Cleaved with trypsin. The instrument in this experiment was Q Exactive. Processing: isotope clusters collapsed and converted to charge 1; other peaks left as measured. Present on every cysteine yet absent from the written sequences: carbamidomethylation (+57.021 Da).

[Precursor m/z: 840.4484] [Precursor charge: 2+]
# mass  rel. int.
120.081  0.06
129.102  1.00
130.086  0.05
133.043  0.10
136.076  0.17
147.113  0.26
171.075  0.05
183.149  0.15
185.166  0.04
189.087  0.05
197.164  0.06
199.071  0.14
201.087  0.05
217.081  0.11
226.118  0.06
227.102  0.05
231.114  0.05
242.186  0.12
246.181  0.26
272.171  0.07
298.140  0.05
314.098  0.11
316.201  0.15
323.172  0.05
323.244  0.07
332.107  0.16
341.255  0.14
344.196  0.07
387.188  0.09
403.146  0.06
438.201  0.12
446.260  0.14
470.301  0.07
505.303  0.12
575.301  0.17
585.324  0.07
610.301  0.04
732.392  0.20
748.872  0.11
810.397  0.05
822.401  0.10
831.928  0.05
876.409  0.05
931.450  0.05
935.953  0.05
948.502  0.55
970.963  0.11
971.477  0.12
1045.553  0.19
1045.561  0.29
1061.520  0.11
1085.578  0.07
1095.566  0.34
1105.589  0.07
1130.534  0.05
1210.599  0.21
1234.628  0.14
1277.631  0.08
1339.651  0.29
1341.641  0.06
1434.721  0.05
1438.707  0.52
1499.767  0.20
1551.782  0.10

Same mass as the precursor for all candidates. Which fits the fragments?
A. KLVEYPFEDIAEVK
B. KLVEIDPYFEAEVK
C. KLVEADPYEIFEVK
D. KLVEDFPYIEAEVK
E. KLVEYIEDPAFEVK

D, KLVEDFPYIEAEVK.

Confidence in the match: 99%
Fragment ions: imm. F = 120.081, y1-H2O = 129.102, y1-NH3 = 130.086, imm. Y = 136.076, y1 = 147.113, internal EA = 201.087, b2 = 242.186, y2 = 246.181, b3-H2O = 323.244, b3 = 341.255, y4 = 446.260, b4 = 470.301, y5 = 575.301, b5 = 585.324, b6 = 732.392, p-NH3++ = 831.928, y8 = 948.502, y9 = 1095.566, b9 = 1105.589, y10 = 1210.599, b10 = 1234.628, y11 = 1339.651, b12 = 1434.721, y12 = 1438.707, y13 = 1551.782